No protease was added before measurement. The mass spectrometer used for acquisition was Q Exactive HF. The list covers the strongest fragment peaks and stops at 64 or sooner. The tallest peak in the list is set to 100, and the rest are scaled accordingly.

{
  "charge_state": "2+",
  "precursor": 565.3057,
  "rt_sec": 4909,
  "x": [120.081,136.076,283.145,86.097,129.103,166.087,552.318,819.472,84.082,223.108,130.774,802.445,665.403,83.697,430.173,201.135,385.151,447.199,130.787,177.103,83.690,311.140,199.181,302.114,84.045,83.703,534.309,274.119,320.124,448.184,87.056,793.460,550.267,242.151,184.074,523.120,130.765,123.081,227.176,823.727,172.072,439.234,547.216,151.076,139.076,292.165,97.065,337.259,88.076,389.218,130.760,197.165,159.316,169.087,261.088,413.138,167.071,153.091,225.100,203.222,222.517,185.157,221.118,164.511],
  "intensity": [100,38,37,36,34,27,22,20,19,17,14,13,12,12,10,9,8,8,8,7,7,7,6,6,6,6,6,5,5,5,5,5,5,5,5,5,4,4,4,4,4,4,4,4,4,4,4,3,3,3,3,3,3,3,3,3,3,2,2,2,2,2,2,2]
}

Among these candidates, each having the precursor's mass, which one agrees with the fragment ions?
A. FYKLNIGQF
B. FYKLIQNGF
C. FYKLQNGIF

Answer: B
The number of matched b and y ions is 5 for A, 8 for B and 5 for C.

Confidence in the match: 99%
Peak assignments:
m/z 84.05: imm Q-NH3
m/z 84.08: imm K-NH3
m/z 86.10: imm L/I
m/z 87.06: imm N
m/z 120.08: imm F
m/z 136.08: imm Y
m/z 166.09: y1
m/z 172.07: internal NG
m/z 199.18: internal LI-CO
m/z 223.11: y2
m/z 227.18: internal LI
m/z 242.15: internal IQ
m/z 283.15: a2
m/z 292.17: internal YK
m/z 311.14: b2
m/z 320.12: y3-NH3
m/z 439.23: b3
m/z 447.20: y4-H2O
m/z 448.18: y4-NH3
m/z 534.31: b4-H2O
m/z 552.32: b4
m/z 665.40: b5
m/z 793.46: b6
m/z 802.45: y7-NH3
m/z 819.47: y7